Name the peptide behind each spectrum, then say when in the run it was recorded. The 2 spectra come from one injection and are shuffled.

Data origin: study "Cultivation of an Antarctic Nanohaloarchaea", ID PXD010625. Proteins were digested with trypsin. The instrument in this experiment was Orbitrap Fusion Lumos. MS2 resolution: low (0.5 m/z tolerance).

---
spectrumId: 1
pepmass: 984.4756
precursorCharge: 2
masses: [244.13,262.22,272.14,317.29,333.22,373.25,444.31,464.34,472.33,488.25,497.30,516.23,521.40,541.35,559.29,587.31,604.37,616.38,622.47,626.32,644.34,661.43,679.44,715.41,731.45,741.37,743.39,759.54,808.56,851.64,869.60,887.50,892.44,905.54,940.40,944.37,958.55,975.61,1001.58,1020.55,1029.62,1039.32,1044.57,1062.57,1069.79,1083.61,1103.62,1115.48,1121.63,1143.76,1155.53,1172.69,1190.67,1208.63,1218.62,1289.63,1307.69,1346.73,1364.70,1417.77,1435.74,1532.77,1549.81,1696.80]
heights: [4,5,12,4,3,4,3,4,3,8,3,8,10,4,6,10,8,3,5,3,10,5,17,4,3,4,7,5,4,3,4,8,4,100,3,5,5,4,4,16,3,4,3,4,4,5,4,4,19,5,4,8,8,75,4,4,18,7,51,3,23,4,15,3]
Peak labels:
* 317.29 = y3
* 464.34 = y4
* 521.40 = y5
* 622.47 = y6
* 679.44 = y7
* 808.56 = y8
* 905.54 = y9
* 1020.55 = y10
* 1121.63 = y11
* 1208.63 = y12
* 1307.69 = y13
* 1364.70 = y14
* 1435.74 = y15
* 1549.81 = y16
* 1696.80 = y17
* 272.14 = b3
* 604.37 = b6
* 1289.63 = b13
* 887.50 = y9-18
* 1103.62 = y11-18
* 1190.67 = y12-18
* 1417.77 = y15-18
* 1532.77 = y16-17
* 516.23 = b5-17
* 587.31 = b6-17
* 644.34 = b7-17
* 743.39 = b8-17
* 244.13 = a3
* 975.61 = prec-18^2
Candidates:
1. DGVFNAGVSTDPEGTGFGLK (90%)
RT (min): 35.1

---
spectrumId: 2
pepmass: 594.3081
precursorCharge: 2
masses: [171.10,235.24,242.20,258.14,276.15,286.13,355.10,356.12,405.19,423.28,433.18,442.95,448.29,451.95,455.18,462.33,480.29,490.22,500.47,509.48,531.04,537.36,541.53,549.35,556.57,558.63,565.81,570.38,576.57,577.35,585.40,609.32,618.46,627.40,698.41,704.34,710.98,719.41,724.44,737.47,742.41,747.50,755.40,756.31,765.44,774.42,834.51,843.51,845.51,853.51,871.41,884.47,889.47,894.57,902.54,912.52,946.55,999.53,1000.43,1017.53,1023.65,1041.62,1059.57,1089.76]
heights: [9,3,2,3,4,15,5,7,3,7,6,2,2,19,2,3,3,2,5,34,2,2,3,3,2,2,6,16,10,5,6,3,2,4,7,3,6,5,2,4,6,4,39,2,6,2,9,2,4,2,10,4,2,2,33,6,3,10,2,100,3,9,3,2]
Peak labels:
* 276.15 = y2
* 423.28 = y3
* 570.38 = y4
* 698.41 = y5
* 755.40 = y6
* 902.54 = y7
* 451.95 = y7^2
* 1017.53 = y8
* 509.48 = y8^2
* 565.81 = y9^2
* 171.10 = b2
* 286.13 = b3
* 433.18 = b4
* 490.22 = b5
* 618.46 = b6
* 765.44 = b7
* 912.52 = b8
* 1041.62 = b9
* 999.53 = y8-18
* 747.50 = b7-18
* 894.57 = b8-18
* 585.40 = prec-18^2
* 756.31 = y6+i
Candidates:
1. GIDFGKFFEK (99%)
RT (min): 37.8